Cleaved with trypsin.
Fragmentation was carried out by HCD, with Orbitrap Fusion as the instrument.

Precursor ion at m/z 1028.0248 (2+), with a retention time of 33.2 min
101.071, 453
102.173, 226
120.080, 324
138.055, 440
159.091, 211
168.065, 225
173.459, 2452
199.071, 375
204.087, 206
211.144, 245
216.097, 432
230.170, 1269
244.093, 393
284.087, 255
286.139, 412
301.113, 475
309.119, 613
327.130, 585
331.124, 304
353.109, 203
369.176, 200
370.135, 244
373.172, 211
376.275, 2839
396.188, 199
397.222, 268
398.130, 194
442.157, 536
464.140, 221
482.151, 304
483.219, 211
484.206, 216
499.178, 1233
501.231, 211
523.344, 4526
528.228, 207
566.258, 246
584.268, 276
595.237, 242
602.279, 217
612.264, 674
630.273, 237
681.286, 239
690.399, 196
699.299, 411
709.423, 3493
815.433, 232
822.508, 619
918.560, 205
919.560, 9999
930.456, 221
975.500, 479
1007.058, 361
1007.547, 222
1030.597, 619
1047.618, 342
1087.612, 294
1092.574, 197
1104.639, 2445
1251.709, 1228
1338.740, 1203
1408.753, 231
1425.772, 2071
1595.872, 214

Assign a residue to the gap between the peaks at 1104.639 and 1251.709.
The difference is 147.070, which corresponds to phenylalanine (F), residue mass 147.068.

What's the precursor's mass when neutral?
2054.035 Da. Working: subtract the proton mass 1.00728 from the m/z, then multiply by 2.

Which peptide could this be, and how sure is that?
1. ESQDGLSSFGQPLWFK[TMT6plex]	0.99

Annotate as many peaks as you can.
376.275 [y1], 523.344 [y2], 709.423 [y3], 822.508 [y4], 919.560 [y5], 1047.618 [y6], 1104.639 [y7], 1251.709 [y8], 1338.740 [y9], 1425.772 [y10], 1595.872 [y12], 630.273 [b6], 1030.597 [y6-NH3], 1087.612 [y7-NH3], 1408.753 [y10-NH3], 199.071 [b2-H2O], 327.130 [b3-H2O], 442.157 [b4-H2O], 499.178 [b5-H2O], 612.264 [b6-H2O], 699.299 [b7-H2O], 602.279 [a6], 211.144 [int. PL], 216.097 [int. SQ], 244.093 [int. QD], 286.139 [int. DGL], 301.113 [int. QDG], 331.124 [int. SQD], 373.172 [int. DGLS], 397.222 [int. PLW], 101.071 [imm(Q)], 120.080 [imm(F)], 159.091 [imm(W)], 230.170 [whole tag]

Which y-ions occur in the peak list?
y1, y2, y3, y4, y5, y6, y7, y8, y9, y10 and y12.

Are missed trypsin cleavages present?
No.

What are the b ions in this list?
b6.

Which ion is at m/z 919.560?
The ion at m/z 919.560 is y5, corresponding to the last 5 residues (PLWFK), charge 1+.